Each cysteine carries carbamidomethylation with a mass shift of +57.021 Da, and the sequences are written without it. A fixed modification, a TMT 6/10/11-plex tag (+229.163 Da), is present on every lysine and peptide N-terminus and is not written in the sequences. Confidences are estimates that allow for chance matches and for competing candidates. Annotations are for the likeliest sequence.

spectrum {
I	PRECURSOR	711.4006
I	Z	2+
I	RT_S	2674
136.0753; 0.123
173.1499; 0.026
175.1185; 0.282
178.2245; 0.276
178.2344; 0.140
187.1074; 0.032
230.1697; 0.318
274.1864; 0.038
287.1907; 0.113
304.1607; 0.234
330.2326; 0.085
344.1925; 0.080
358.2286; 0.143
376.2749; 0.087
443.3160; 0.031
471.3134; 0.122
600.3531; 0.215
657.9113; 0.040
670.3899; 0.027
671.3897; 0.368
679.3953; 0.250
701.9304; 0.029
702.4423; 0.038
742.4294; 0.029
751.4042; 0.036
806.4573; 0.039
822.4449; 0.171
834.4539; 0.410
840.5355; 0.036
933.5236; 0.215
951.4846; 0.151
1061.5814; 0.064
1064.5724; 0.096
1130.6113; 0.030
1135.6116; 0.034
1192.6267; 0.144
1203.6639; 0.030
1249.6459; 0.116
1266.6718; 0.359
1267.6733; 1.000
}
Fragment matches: 175.1185 y1+ +R | 274.1864 y2+ +V | 751.4042 y6+ | 822.4449 y7+ +A | 951.4846 y8+ +E | 1064.5724 y9+ +L | 1135.6116 y10+ +A | 287.1907 b1+ +G | 358.2286 b2+ +A | 471.3134 b3+ +L | 600.3531 b4+ +E | 671.3897 b5+ +A | 834.4539 b6+ +Y | 933.5236 b7+ +V | 1061.5814 b8+ +Q | 344.1925 y3-NH3+ | 1130.6113 b9-H2O+ | 330.2326 a2+ | 443.3160 a3+ | 806.4573 a6+ | 187.1074 int. SV | 136.0753 imm Y | 230.1697 tag ion
Sequence: GALEAYVQSVR
Confidence: 99%
Calculated monoisotopic mass: 1420.7877 Da
Precursor error: -0.8 ppm
Explained intensity: 53%
Cleavages seen: 10 of 10
Protein match: Conserved oligomeric Golgi complex subunit 5 (rCG_61786, A6HB54)
Protein's organism: Rattus norvegicus
Neutral mass: 1420.787 Da
Order not shown by the fragments: none

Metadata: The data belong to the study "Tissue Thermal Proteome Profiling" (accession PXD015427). Origin (species): Rattus norvegicus. Protein cleavage by trypsin. Run on Q Exactive, fragmented with HCD.